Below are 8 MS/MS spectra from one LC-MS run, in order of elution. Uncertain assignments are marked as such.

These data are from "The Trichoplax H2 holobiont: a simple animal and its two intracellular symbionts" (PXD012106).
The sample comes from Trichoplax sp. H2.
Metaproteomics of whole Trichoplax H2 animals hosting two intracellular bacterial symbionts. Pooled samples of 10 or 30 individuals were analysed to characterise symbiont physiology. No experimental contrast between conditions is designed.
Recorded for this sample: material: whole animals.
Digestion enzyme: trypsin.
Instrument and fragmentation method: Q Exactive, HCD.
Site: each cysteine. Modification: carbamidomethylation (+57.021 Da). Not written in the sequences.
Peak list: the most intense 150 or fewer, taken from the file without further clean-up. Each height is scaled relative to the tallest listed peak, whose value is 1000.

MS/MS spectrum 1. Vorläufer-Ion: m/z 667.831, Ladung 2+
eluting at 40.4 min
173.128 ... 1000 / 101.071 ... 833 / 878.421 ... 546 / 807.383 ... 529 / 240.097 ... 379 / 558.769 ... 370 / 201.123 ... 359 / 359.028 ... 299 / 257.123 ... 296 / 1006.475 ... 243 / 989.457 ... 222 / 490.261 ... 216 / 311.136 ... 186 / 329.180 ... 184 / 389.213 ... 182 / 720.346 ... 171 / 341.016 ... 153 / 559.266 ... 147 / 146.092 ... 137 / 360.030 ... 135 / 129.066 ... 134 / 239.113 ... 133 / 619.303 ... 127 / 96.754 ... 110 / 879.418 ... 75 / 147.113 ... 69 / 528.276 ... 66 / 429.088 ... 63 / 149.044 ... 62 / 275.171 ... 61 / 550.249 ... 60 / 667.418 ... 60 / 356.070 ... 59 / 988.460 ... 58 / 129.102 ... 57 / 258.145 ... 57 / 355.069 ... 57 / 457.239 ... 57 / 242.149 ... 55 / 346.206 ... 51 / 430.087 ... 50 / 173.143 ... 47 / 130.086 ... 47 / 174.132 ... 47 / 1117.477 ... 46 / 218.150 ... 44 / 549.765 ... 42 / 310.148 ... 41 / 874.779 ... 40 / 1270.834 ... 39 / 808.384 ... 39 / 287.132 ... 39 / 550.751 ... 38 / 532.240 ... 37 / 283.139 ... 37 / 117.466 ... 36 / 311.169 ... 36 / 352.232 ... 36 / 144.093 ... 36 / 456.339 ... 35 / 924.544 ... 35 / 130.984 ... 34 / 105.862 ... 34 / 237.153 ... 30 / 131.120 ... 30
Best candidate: none found

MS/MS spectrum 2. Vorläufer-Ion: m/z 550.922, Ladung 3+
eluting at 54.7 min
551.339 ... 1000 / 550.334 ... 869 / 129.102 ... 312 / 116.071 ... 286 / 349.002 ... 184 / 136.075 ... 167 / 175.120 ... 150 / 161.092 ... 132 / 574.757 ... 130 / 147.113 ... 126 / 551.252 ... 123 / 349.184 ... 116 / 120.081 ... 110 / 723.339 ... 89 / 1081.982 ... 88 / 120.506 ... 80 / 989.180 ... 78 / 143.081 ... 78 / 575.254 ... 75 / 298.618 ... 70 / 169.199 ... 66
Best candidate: no peptide assigned

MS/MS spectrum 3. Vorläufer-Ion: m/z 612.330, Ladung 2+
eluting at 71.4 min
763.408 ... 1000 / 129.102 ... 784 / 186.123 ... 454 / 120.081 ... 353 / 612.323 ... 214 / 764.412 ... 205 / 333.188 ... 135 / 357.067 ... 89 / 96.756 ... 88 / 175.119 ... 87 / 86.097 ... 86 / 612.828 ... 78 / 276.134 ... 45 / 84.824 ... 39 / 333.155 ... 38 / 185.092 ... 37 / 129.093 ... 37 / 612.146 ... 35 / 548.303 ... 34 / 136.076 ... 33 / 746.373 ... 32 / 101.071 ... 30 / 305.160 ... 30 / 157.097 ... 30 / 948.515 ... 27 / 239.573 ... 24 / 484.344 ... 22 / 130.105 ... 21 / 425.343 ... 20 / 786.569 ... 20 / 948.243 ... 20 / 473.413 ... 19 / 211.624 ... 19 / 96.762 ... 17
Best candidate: GAFGKPYGTVAR
Certainty: 90%
Bonds covered: 5 of 11; Source protein: Ribosomal protein L10e/L16 domain-containing protein (TRIADDRAFT_63086, B3RMZ0)
Annotation: [(763.408, "y7"), (186.123, "internal GK"), (120.081, "imm(F)"), (764.412, "y7 iso1"), (175.119, "y1"), (276.134, "b3"), (333.155, "b4"), (548.303, "y10^2+"), (136.076, "imm(Y)"), (101.071, "a2"), (305.160, "a4")]

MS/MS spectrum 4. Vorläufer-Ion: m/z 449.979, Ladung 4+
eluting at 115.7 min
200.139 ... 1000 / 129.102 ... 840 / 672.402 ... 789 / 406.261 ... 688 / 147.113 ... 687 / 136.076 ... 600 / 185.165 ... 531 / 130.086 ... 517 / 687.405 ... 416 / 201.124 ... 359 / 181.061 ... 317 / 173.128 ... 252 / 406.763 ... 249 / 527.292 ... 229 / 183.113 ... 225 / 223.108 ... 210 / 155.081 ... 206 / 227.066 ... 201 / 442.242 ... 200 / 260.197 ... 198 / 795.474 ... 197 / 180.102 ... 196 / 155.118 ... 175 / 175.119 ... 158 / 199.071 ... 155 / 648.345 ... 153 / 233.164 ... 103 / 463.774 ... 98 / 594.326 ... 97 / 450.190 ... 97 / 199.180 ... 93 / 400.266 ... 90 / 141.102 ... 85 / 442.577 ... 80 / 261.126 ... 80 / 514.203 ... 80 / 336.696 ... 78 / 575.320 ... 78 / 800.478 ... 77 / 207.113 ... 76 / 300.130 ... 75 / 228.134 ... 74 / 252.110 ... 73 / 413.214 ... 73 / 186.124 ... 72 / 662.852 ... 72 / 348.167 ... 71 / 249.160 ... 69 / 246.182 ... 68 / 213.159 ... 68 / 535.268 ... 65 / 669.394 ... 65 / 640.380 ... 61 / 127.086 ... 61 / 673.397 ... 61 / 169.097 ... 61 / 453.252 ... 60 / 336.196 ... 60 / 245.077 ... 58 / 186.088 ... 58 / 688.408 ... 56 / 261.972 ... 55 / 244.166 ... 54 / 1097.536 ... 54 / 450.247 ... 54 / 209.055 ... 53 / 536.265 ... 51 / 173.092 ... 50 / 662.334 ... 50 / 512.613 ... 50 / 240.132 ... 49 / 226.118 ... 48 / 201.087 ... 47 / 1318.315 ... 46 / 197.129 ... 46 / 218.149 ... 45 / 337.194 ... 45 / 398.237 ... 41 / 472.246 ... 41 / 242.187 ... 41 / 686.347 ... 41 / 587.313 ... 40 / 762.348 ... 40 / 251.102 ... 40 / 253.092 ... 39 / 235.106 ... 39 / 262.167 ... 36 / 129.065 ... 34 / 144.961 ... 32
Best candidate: EDEVHNFDARPGAIVK
Certainty: 95%
Bonds covered: 8 of 15
Annotation: [(129.102, "y1-18"), (406.261, "y8^2+"), (147.113, "y1"), (130.086, "y1-17"), (406.763, "y8^2+ iso1"), (227.066, "b2-18"), (442.242, "y12^3+"), (463.774, "y9^2+"), (594.326, "y11^2+"), (442.577, "y12^3+ iso1"), (514.203, "internal HNFD"), (246.182, "y2"), (245.077, "b2"), (244.166, "y5^2+"), (226.118, "internal PGA")]

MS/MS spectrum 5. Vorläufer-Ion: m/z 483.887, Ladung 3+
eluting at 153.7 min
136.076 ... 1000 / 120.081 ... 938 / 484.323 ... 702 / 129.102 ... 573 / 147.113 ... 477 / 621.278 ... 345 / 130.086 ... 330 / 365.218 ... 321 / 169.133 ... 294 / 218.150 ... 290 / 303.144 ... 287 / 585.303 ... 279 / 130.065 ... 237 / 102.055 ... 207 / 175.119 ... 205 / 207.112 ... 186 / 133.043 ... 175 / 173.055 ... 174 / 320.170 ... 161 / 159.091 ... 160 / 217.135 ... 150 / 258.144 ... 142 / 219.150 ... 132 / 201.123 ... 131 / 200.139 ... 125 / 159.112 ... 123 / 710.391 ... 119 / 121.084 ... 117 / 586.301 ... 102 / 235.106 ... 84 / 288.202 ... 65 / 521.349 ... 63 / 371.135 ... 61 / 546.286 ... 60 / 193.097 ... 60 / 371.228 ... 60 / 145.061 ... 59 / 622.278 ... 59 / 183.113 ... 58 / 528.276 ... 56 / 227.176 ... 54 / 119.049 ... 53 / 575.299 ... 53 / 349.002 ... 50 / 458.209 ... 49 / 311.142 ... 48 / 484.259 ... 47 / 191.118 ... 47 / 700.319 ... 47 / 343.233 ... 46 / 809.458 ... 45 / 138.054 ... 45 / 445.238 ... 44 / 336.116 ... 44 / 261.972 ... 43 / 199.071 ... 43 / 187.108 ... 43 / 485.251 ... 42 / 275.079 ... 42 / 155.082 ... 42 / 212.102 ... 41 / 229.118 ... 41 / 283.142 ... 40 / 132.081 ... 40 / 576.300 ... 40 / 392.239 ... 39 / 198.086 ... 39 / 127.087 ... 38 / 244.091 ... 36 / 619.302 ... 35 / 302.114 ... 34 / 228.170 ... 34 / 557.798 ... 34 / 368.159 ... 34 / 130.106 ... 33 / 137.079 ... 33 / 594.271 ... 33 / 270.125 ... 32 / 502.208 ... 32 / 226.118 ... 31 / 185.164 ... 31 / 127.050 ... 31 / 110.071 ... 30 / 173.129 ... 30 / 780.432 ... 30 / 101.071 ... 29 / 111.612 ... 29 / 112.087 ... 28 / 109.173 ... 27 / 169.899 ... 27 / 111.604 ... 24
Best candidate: no confident match

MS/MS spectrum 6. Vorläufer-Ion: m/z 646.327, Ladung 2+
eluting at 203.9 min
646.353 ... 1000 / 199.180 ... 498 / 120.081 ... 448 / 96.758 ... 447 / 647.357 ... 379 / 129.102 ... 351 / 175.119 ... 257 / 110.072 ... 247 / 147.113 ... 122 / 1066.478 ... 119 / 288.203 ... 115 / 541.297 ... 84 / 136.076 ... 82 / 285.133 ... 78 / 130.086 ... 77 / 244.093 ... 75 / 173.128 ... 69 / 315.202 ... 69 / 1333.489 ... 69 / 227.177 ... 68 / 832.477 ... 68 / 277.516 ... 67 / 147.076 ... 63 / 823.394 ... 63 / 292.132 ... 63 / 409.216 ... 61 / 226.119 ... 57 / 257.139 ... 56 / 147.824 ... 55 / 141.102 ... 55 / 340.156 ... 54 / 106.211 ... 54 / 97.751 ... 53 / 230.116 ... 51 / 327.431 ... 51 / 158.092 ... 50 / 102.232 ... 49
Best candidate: unassigned

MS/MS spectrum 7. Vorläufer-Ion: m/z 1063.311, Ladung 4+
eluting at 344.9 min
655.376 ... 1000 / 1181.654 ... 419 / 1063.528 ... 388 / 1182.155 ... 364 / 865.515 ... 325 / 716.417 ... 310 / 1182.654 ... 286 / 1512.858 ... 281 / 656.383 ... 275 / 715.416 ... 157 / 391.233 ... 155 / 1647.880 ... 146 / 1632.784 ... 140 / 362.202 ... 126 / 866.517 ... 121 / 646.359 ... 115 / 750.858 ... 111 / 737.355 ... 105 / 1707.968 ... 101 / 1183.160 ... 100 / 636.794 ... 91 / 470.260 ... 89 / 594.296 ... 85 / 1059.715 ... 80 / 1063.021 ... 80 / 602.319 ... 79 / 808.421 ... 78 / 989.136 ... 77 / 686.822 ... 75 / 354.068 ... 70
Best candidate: none found

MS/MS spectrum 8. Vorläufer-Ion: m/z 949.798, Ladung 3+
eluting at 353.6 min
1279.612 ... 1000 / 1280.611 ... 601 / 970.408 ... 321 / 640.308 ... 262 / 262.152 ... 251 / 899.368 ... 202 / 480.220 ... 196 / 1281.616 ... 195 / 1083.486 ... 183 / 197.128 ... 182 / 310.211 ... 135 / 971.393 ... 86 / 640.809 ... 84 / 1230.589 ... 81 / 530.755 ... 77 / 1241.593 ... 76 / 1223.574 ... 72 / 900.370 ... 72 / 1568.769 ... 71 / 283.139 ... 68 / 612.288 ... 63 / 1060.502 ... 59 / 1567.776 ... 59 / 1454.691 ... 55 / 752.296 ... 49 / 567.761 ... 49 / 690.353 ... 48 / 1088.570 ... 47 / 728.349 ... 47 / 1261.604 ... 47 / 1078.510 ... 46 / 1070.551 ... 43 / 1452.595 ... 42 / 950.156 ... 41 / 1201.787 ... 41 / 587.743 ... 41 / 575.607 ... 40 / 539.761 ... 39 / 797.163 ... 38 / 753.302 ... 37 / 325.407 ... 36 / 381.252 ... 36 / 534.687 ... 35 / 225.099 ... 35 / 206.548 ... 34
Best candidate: no confident match